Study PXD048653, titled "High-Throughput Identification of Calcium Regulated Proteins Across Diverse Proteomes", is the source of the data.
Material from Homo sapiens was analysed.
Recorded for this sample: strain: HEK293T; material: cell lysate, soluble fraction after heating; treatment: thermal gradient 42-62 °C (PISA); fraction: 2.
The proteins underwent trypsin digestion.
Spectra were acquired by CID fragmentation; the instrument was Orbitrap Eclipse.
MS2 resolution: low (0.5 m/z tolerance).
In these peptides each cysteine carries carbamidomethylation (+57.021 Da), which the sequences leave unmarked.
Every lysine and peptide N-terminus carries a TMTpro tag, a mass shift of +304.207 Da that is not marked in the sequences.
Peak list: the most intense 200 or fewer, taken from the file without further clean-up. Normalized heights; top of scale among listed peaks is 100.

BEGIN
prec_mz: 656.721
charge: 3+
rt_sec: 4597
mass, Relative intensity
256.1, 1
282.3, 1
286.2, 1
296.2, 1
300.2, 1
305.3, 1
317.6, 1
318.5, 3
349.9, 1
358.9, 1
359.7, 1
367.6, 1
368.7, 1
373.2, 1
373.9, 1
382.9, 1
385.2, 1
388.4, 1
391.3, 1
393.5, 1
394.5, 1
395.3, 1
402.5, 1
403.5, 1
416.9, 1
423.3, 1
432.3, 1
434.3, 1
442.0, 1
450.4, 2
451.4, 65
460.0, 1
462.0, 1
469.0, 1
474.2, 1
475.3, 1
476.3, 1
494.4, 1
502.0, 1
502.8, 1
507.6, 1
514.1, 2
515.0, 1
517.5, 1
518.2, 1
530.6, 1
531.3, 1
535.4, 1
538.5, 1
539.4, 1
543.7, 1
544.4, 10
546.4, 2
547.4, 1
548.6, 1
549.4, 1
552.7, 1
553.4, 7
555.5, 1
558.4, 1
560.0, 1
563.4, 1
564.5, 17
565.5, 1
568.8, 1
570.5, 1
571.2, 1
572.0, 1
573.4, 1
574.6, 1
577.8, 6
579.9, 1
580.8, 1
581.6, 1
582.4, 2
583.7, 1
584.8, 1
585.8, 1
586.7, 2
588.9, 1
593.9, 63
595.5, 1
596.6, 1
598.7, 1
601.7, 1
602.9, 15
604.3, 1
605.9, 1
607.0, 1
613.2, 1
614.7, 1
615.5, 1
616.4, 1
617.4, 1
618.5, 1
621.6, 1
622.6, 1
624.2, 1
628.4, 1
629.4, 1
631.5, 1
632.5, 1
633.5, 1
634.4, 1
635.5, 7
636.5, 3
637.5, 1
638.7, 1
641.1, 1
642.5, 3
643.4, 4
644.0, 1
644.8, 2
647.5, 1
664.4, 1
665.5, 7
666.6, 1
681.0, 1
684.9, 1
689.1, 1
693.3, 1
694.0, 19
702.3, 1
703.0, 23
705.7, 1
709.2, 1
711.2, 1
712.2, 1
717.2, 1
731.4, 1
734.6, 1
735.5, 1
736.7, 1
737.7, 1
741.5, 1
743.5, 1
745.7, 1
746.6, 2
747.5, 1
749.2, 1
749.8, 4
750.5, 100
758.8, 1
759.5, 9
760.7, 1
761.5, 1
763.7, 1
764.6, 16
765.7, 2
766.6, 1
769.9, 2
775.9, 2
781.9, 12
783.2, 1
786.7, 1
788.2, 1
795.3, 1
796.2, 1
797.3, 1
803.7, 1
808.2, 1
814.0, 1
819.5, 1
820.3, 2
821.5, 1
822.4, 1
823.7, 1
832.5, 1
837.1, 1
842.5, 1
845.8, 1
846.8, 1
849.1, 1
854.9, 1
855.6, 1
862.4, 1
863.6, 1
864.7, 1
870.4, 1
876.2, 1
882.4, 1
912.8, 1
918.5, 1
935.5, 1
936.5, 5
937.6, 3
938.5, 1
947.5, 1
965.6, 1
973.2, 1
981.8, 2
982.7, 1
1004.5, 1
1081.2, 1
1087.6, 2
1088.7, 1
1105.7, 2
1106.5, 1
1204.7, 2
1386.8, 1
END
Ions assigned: 451.4: y1, 544.4: b8-H2O 2+, 553.4: b8 2+, 564.5: y2, 565.5: y2 isotope, 593.9: b9-H2O 2+, 602.9: b9 2+, 643.4: b10-H2O 2+, 665.5: y3, 666.6: y3 isotope, 694.0: b11-H2O 2+, 703.0: b11 2+, 750.5: b12-H2O 2+, 764.6: y4, 765.7: y4 isotope, 1087.6: b8-H2O, 1088.7: b8-H2O isotope
Putative peptide: EVVAEDGTVVTIK - very high, 99%
Chemical formula: C75[13C]14H152N16[15N]4O28 | Share of listed intensity explained: 69% | Bond coverage: 5 of 12 | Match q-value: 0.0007 | Organism: Homo sapiens